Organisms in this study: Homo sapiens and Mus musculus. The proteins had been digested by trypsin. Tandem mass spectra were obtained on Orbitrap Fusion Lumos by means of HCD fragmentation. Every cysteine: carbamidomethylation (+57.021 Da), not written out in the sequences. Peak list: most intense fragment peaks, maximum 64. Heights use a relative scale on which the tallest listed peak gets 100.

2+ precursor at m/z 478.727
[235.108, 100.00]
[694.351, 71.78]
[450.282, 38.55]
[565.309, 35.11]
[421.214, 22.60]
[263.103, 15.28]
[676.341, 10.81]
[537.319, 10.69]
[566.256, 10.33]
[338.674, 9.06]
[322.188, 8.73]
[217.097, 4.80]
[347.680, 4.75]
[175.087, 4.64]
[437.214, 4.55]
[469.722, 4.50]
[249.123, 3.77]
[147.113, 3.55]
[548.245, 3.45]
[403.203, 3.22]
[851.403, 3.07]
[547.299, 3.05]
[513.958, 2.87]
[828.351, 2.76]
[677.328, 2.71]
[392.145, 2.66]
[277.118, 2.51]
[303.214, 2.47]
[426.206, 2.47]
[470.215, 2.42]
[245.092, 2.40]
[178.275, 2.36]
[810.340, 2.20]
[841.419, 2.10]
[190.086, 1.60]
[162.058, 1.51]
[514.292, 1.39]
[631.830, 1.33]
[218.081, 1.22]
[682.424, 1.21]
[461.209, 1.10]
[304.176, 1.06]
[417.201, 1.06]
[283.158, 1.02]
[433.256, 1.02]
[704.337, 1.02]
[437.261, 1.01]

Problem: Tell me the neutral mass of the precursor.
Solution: (m/z − 1.00728) × 2 = 955.439 Da.

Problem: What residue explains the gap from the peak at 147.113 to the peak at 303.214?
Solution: The separation is 156.101, consistent with arginine (R) at residue mass 156.101.

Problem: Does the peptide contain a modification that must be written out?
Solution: No modification to report.

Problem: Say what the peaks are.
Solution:
y1 +K: 147.113
y2 +R: 303.214
y3 +F: 450.282
y4 +D: 565.309
y4^2+: 283.158
y5 +E: 694.351
y5^2+: 347.680
y6 +F: 841.419
y6^2+: 421.214
b2 +DF: 263.103
b3 +E: 392.145
b6 +DFR: 810.340
y3-NH3: 433.256
y4-H2O: 547.299
y5-H2O: 676.341
y5-NH3: 677.328
y5-H2O^2+: 338.674
b2-H2O: 245.092
a2: 235.108
parent-H2O^2+: 469.722
parent-NH3^2+: 470.215
int. FE-CO: 249.123
int. FE: 277.118
int. FR: 304.176
int. EDFR: 548.245

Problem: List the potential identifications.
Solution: DFEDFRK - 99%

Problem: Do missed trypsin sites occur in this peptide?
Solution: Uncut after R6; total 1.

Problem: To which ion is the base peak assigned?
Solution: The ion a2 accounts for m/z 235.108: the first 2 residues (DF), charge 1+, minus CO.

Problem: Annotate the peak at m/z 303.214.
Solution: What appears at m/z 303.214 is y2, namely the last 2 residues (RK), charge 1+.